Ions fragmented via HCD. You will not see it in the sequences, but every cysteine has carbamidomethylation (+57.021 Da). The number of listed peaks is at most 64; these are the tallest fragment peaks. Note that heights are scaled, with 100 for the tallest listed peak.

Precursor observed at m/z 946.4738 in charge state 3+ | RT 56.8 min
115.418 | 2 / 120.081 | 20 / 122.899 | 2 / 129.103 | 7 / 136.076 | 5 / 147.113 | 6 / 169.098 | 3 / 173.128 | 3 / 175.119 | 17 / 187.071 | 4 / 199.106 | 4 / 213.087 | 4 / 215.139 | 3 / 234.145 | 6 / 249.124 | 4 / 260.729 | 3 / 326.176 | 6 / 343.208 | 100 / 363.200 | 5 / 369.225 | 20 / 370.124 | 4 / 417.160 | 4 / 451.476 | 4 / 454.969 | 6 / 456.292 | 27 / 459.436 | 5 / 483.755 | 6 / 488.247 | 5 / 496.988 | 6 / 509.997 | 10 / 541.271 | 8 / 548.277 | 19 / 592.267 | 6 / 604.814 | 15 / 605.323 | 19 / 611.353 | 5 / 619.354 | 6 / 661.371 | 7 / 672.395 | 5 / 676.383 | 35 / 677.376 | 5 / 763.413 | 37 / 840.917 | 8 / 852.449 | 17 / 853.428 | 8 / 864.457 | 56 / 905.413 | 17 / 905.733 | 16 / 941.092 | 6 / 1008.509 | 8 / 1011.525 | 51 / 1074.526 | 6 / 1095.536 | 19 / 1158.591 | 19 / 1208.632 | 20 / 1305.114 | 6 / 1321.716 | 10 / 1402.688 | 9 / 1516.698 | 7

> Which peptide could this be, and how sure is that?
DPTARPTINELLNDEFFTSGYIPAR (confidence 99%)

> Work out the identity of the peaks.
[(175.119, "y(1)"), (343.208, "y(3)"), (456.292, "y(4)"), (619.354, "y(5)"), (676.383, "y(6)"), (763.413, "y(7)"), (864.457, "y(8)"), (1011.525, "y(9)"), (1158.591, "y(10)"), (1402.688, "y(12)"), (1516.698, "y(13)"), (213.087, "b(2)"), (541.271, "b(5)"), (852.449, "b(8)"), (483.755, "b(9)++"), (1095.536, "b(10)"), (548.277, "b(10)++"), (1208.632, "b(11)"), (604.814, "b(11)++"), (1321.716, "b(12)"), (661.371, "b(12)++"), (326.176, "y(3)-NH3"), (169.098, "internal PA"), (199.106, "internal PT"), (215.139, "internal TI"), (249.124, "internal FT"), (120.081, "F immonium"), (136.076, "Y immonium")]

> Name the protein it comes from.
Serine/threonine-protein kinase PLK1 (PLK1, P53350), residues 289 to 313.

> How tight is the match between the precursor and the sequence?
The error is -1.3 ppm relative to the theoretical m/z of 946.4750.